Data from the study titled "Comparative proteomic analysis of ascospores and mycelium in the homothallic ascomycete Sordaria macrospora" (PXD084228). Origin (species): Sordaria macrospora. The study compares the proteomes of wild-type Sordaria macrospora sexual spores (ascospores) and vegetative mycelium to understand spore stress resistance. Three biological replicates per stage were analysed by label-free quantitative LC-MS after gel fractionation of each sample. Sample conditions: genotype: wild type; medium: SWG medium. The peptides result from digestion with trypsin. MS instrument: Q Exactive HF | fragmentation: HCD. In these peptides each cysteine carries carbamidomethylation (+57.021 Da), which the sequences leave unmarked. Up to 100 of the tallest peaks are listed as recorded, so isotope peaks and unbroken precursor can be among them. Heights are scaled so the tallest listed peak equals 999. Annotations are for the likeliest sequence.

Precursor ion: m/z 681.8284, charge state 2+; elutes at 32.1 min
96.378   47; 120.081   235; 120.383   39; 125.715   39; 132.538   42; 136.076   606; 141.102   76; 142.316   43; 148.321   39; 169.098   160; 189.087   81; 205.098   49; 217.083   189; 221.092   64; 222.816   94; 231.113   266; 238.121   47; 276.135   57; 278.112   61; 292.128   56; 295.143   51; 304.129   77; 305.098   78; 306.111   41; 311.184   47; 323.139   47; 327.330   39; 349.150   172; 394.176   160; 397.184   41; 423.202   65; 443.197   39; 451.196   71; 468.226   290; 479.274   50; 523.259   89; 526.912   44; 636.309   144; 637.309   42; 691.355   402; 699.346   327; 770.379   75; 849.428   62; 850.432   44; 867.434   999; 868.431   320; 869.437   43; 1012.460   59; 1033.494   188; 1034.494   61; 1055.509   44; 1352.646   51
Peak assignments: 699.346 = y7, 770.379 = y8 +A, 867.434 = y9 +P, 292.128 = b3 +AGY, 349.150 = b4 +G, 849.428 = y9-H2O, 141.102 = int(PA-CO), 169.098 = int(PA), 205.098 = int(GF), 221.092 = int(GY), 278.112 = int(GYG), 311.184 = int(PGR), 479.274 = int(PAPGR), 523.259 = int(PGRPN[+0.9840]), 120.081 = F immonium, 136.076 = Y immonium, 850.432 = y9-H2O iso1, 868.431 = y9 iso1, 869.437 = y9 iso2
Likeliest peptide: AGYGFPAPGRPN[+0.9840]AS
ID confidence: 0.60